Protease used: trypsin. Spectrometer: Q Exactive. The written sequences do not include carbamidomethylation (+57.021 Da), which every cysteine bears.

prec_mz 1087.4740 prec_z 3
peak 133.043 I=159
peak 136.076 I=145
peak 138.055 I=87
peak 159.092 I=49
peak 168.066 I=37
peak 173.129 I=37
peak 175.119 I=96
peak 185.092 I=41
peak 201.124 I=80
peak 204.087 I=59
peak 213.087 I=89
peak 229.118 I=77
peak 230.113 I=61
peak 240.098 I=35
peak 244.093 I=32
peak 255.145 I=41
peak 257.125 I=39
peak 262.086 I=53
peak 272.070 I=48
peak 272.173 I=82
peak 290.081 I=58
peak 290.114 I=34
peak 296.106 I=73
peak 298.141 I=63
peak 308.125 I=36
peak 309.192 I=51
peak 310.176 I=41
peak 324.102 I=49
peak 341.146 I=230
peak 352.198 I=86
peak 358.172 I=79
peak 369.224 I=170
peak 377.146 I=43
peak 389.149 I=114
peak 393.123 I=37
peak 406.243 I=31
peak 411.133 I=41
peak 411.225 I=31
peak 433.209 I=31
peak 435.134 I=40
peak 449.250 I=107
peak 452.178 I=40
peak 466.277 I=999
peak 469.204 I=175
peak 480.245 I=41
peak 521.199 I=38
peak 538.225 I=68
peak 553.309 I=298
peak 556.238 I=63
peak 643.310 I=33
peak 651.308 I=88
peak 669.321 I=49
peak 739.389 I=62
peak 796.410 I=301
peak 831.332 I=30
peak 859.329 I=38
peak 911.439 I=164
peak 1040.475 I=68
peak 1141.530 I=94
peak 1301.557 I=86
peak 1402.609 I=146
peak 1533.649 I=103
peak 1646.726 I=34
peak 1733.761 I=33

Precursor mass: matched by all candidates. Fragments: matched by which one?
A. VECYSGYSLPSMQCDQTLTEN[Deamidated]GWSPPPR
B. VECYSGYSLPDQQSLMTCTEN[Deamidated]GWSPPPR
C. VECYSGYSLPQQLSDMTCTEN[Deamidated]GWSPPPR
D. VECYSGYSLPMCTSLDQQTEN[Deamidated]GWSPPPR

B, VECYSGYSLPDQQSLMTCTEN[Deamidated]GWSPPPR.

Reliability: 99%
Matched peaks:
y1 175.119
y2 272.173
y3 369.224
y4 466.277
y5 553.309
y6 739.389
y7 796.410
y8 911.439
y9 1040.475
y10 1141.530
y11 1301.557
y12 1402.609
y13 1533.649
y14 1646.726
y15 1733.761
b2 229.118
b3 389.149
b7 859.329
y2-NH3 255.145
y3-NH3 352.198
y4-NH3 449.250
a2 201.124
a7 831.332
SP internal 185.092
PD internal 213.087
DQ internal 244.093
QQ internal 257.125
TC internal 262.086
EC-H2O internal 272.070
EC internal 290.081
YSG-H2O internal 290.114
CY-CO internal 296.106
YSG internal 308.125
CY internal 324.102
PDQ internal 341.146
MTC internal 393.123
CYS internal 411.133
SLMT internal 433.209
PDQQ internal 469.204
PDQQS internal 556.238
PDQQSL internal 669.321
immonium C(cam) 133.043
immonium Y 136.076
immonium W 159.092